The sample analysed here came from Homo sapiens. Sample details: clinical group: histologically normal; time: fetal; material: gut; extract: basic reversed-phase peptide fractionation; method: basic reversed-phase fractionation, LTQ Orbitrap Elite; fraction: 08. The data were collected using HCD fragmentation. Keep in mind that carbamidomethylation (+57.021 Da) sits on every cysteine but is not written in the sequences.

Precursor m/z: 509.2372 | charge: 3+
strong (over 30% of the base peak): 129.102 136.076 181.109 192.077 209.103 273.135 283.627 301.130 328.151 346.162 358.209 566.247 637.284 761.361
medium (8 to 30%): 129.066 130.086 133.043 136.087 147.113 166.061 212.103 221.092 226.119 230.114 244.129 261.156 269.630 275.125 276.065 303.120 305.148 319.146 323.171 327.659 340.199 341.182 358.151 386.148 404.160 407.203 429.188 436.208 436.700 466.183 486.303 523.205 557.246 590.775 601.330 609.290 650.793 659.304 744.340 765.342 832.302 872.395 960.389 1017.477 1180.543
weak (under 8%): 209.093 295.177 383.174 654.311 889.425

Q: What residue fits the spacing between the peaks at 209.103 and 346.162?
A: Gap of 137.059 observed, consistent with residue mass 137.059 for histidine (H).

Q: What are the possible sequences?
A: AHHYGAQCDKPNK
Estimated probability: 99%
Other candidates: none found

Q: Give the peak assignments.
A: y1 (147.113); y2 (261.156); y3 (358.209); y4 (486.303); y5 (601.330); y6 (761.361); y7 (889.425); y9 (1017.477); y10 (1180.543); y10²⁺ (590.775); y11²⁺ (659.304); b2 (209.103); b3 (346.162); b5 (566.247); b5²⁺ (283.627); b6 (637.284); b6²⁺ (319.146); b7 (765.342); b7²⁺ (383.174); y1-H2O (129.102); y1-NH3 (130.086); y2-NH3 (244.129); y3-H2O (340.199); y3-NH3 (341.182); y6-NH3 (744.340); y7-NH3 (872.395); y7-H2O²⁺ (436.208); y7-NH3²⁺ (436.700); y11-NH3²⁺ (650.793); b3-H2O (328.151); a2 (181.109); a6 (609.290); int(GA) (129.066); int(PN) (212.103); int(YG) (221.092); int(HY-CO) (273.135); int(HH) (275.125); int(CD) (276.065); int(HY) (301.130); int(HYG) (358.151); int(CDK) (404.160); int(HYGA) (429.188); immonium C(cam) (133.043); immonium Y (136.076)

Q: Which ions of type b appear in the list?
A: b2, b3, b5, b6 and b7.

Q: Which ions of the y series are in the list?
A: y1, y2, y3, y4, y5, y6, y7, y9, y10 and y11.